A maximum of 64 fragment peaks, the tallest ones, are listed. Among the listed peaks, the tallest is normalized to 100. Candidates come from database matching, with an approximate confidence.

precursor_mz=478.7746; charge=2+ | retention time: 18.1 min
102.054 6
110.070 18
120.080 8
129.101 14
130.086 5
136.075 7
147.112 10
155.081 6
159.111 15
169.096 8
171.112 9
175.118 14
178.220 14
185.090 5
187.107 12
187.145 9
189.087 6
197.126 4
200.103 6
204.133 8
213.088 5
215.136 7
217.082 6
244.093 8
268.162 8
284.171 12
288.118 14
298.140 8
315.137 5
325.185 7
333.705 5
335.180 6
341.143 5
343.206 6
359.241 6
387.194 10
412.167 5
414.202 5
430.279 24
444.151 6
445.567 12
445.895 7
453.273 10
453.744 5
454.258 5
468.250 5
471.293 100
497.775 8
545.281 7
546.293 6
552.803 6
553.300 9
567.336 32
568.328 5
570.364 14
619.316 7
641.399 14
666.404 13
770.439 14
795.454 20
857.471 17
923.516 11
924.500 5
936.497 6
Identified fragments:
imm(E) 102.054
y1-H2O 129.101
y1-NH3 130.086
y1 147.112
a2 159.111
b2-H2O 169.096
b2 187.107
y2 204.133
internal SEA 288.118
b3-H2O 298.140
internal AVPG 325.185
b4 387.194
y5-NH3 454.258
b5-H2O 468.250
y5 471.293
y6 570.364
y7 641.399
y8 770.439
y9 857.471
Match: VSEAVPGIGK 99%
Modifications: none | Monoisotopic mass: 955.5338 Da | Cleavages seen: 7 of 9 | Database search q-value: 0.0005 | Source protein: Uncharacterized protein (I4F81_001679, A0ACC3BMA6) | Position in protein: 175-184 | Observed mass: 955.535 Da | Order not shown by the fragments: P6-I8

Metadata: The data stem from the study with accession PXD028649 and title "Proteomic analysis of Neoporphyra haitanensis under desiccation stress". Organism(s): Pyropia haitanensis. Digestion of the proteins employed trypsin. Peptides were fragmented with HCD and the spectra were recorded on Orbitrap Fusion Lumos.